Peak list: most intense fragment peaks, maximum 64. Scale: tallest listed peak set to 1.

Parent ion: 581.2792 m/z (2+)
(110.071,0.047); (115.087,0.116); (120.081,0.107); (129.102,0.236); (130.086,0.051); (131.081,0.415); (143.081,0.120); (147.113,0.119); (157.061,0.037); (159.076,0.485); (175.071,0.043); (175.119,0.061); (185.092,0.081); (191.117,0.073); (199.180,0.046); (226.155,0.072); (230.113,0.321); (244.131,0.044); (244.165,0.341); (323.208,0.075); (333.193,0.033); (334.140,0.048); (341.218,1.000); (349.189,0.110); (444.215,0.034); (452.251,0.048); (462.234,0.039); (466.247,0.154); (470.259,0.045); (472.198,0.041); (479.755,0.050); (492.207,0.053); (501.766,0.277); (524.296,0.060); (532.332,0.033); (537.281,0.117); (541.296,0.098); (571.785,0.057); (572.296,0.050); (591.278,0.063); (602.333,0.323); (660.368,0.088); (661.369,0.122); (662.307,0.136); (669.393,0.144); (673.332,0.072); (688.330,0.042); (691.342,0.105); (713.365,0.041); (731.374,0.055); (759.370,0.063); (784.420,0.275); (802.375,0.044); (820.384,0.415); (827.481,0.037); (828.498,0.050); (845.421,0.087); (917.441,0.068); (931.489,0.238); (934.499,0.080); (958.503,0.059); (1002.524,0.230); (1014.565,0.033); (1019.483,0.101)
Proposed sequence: AASSNEPGVMAK
Reliability: highly likely, 90%
Also possible: none
Calculated mass: 1160.5496 Da | Intensity explained: 20% | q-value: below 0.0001 | Protein match: beta-galactosidase (Amuc_0824, B2UQC2) | Residues: 842-853 | Organism: Akkermansia muciniphila
Peak labels: 115.087: a2; 129.102: y1-H2O; 130.086: y1-NH3; 143.081: b2; 147.113: y1; 230.113: b3; 349.189: y3; 602.333: y6; 713.365: y7-H2O; 731.374: y7; 845.421: y8; 1019.483: y10
Probable co-eluting peptide: SAAFDKAEPPK/2 at m/z 580.80, with 159.076: b2; 244.165: y2; 341.218: y3; 470.259: y4; 492.207: b5; 541.296: y5; 669.393: y6; 691.342: b7; 784.420: y7; 820.384: b8; 917.441: b9; 931.489: y8; 1002.524: y9

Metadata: The sample derives from Akkermansia muciniphila ATCC BAA-835. Sample conditions: strain: MucT (ATCC BAA-835); material: cells; medium: basal medium; treatment: vehicle control; time: 12 h. Peptides were generated by digestion with trypsin. How were the spectra acquired? On Orbitrap Exploris 480, using HCD.